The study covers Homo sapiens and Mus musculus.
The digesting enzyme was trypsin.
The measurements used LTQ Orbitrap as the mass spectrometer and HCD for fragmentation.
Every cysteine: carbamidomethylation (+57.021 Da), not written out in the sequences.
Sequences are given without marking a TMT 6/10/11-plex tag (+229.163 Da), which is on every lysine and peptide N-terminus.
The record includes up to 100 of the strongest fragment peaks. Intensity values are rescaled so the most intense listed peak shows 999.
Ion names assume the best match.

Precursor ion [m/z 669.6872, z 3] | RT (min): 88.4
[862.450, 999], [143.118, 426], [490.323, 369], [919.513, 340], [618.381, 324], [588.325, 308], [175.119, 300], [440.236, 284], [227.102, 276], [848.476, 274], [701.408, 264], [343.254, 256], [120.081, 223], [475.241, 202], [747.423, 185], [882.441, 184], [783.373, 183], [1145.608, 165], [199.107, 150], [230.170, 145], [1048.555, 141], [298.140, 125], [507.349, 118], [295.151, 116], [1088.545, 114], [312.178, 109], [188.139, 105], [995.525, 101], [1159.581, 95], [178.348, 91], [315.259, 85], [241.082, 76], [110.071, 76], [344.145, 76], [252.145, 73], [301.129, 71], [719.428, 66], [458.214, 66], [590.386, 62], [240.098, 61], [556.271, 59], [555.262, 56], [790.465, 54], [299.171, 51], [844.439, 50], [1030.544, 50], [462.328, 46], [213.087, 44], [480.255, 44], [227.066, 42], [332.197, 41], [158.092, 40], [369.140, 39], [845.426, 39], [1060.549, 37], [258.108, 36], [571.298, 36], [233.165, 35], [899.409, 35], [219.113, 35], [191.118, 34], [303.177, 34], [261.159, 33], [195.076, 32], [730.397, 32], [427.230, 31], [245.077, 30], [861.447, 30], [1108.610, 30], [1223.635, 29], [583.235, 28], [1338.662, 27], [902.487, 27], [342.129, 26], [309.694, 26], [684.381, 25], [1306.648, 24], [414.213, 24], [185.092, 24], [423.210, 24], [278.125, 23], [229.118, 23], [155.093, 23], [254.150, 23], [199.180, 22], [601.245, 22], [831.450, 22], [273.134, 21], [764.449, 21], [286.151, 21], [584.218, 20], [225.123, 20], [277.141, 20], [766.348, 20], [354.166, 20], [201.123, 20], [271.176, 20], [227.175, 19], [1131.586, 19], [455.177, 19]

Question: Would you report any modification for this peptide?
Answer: No, none to report.

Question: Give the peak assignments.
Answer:
y1+	175.119
y2+	312.178
y3+	475.241
y4+	588.325
y5+	701.408
y6+	848.476
y7+	919.513
y8+	1048.555
y9+	1145.608
b1+	343.254
b2+	490.323
b3+	618.381
b4+	747.423
b5+	862.450
b7+	1088.545
b8+	1159.581
b9+	1306.648
y1-NH3+	158.092
y2-NH3+	295.151
y3-NH3+	458.214
y4-NH3+	571.298
y4-NH3++	286.151
y5-NH3+	684.381
y6-NH3+	831.450
y7-NH3+	902.487
y8-H2O+	1030.544
b4-NH3+	730.397
b5-H2O+	844.439
b5-NH3+	845.426
a1+	315.259
a2+	462.328
a3+	590.386
a4+	719.428
a7+	1060.549
a8+	1131.586
internal DP-CO	185.092
internal AF-CO	191.118
internal PE-CO	199.107
internal LL-CO	199.180
internal DP	213.087
internal AF	219.113
internal ED-H2O	227.066
internal PE	227.102
internal LL	227.175
internal FL-CO	233.165
internal QE-H2O	240.098
internal ED	245.077
internal QE	258.108
internal FL	261.159
internal YH-CO	273.134
internal PEA	298.140
internal YH	301.129
internal AFL	332.197
internal EDP	342.129
internal LYH	414.213
imm(H)	110.071
imm(F)	120.081
whole tag	230.170

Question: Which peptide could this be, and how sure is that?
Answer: LFQEDPEAFLLYHR (confident, 99%)

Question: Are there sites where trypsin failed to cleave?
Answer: Zero missed sites.

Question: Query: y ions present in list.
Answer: y1, y2, y3, y4, y5, y6, y7, y8 and y9.

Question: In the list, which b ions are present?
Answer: b1, b2, b3, b4, b5, b7, b8 and b9.

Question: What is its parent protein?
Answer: Ribosomal RNA-processing protein 8 (RRP8, O43159, Homo sapiens), residues 269 to 282 (shared; other genes: 1).